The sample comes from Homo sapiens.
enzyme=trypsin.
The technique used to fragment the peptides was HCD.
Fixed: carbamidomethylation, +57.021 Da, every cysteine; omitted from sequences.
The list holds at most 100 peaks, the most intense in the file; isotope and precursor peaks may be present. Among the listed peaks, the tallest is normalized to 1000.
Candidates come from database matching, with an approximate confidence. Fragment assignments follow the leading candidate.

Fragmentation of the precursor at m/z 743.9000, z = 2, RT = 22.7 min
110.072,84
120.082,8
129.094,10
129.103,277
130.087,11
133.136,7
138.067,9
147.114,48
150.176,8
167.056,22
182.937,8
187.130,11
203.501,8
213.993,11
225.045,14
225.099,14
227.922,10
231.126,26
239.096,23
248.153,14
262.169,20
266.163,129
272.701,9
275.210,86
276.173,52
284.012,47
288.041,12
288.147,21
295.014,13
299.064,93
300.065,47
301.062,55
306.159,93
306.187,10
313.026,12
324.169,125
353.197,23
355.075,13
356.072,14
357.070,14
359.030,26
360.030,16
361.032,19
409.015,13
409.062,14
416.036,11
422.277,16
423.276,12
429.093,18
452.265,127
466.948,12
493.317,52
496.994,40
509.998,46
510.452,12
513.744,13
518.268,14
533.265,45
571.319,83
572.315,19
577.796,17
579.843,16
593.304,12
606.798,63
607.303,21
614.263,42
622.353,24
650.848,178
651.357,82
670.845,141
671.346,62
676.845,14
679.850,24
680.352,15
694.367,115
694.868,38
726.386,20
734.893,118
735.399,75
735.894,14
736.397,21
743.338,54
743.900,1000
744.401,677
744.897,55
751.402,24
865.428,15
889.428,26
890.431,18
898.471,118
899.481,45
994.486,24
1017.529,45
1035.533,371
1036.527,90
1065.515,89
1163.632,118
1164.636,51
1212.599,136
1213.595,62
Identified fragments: 147.114 -> y1 | 275.210 -> y2 | 422.277 -> y3 | 493.317 -> y4 | 622.353 -> y5 | 751.402 -> y6 | 898.471 -> y7 | 1035.533 -> y8 | 518.268 -> y8++ | 1163.632 -> y9 | 650.848 -> y10++ | 694.367 -> y11++ | 324.169 -> b3 | 452.265 -> b4 | 865.428 -> b7 | 994.486 -> b8 | 1065.515 -> b9 | 533.265 -> b9++ | 1212.599 -> b10 | 606.798 -> b10++ | 670.845 -> b11++ | 129.103 -> y1-H2O | 130.087 -> y1-NH3 | 1017.529 -> y8-H2O | 306.159 -> b3-H2O | 571.319 -> b5-H2O | 734.893 -> p-H2O++ | 743.900 -> p++ | 225.099 -> internal SH | 266.163 -> internal HK | 276.173 -> internal FK | 353.197 -> internal SHK | 110.072 -> H immonium | 120.082 -> F immonium | 607.303 -> b10++ iso1 | 671.346 -> b11++ iso1 | 694.868 -> y11++ iso1 | 735.399 -> p-H2O++ iso1 | 735.894 -> p-H2O++ iso2 | 736.397 -> p-H2O++ iso3 | 744.401 -> p++ iso1 | 744.897 -> p++ iso2 | 899.481 -> y7 iso1 | 1164.636 -> y9 iso1 | 1213.595 -> b10 iso1
First choice: VSHKHFEEAFKK
Chance of being right: 99%
Modifications: none | Elemental formula: C69H103N19O18 | Theoretical neutral mass: 1485.7728 Da | Bond coverage: 11 of 11 | Organism: Homo sapiens | Precursor neutral mass: 1485.785 Da | Order not fixed by the main ion series: none